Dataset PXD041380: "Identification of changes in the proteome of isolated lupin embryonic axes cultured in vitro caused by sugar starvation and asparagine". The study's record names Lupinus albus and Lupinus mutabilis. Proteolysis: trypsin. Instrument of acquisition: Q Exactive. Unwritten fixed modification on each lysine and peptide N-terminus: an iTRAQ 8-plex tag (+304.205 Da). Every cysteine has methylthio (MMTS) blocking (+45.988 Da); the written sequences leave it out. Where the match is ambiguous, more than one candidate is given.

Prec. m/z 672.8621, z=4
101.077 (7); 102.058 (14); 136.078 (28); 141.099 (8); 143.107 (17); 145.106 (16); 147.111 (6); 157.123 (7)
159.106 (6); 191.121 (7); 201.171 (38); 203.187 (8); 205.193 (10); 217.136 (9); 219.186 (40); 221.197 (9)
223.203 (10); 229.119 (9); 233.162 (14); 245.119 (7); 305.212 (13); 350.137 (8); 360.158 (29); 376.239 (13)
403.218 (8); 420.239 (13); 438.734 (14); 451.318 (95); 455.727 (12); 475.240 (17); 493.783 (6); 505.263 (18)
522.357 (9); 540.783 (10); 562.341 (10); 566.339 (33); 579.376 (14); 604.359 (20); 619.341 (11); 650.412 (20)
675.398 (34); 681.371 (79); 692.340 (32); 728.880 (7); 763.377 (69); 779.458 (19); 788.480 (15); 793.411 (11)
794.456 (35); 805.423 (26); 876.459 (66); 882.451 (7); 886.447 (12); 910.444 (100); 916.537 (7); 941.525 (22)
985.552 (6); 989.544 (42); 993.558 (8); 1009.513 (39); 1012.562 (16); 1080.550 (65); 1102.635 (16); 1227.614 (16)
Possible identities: {"EEELALLYADPFDVEAQK": "almost certain"}
Calculated mass: 2687.4155 Da | Precursor error: +1.4 ppm | Share of listed intensity explained: 29% | Backbone bonds with an ion: 11 of 17
Assignments:
101.077 (7) unknown; 102.058 (14) unknown; 136.078 (28) unknown; 141.099 (8) unknown; 143.107 (17) unknown; 145.106 (16) unknown; 147.111 (6) unknown; 157.123 (7) unknown
159.106 (6) unknown; 191.121 (7) unknown; 201.171 (38) unknown; 203.187 (8) unknown; 205.193 (10) unknown; 217.136 (9) unknown; 219.186 (40) unknown; 221.197 (9) unknown
223.203 (10) unknown; 229.119 (9) unknown; 233.162 (14) unknown; 245.119 (7) unknown; 305.212 (13) whole tag; 350.137 (8) int(YAD); 360.158 (29) int(DPF); 376.239 (13) unknown
403.218 (8) unknown; 420.239 (13) unknown; 438.734 (14) unknown; 451.318 (95) y(1); 455.727 (12) unknown; 475.240 (17) unknown; 493.783 (6) unknown; 505.263 (18) unknown
522.357 (9) unknown; 540.783 (10) unknown; 562.341 (10) unknown; 566.339 (33) unknown; 579.376 (14) y(2); 604.359 (20) unknown; 619.341 (11) y(8)++; 650.412 (20) y(3)
675.398 (34) unknown; 681.371 (79) unknown; 692.340 (32) b(3); 728.880 (7) unknown; 763.377 (69) unknown; 779.458 (19) y(4); 788.480 (15) unknown; 793.411 (11) unknown
794.456 (35) unknown; 805.423 (26) b(4); 876.459 (66) b(5); 882.451 (7) unknown; 886.447 (12) unknown; 910.444 (100) unknown; 916.537 (7) unknown; 941.525 (22) unknown
985.552 (6) unknown; 989.544 (42) b(6); 993.558 (8) y(6); 1009.513 (39) unknown; 1012.562 (16) unknown; 1080.550 (65) unknown; 1102.635 (16) b(7); 1227.614 (16) unknown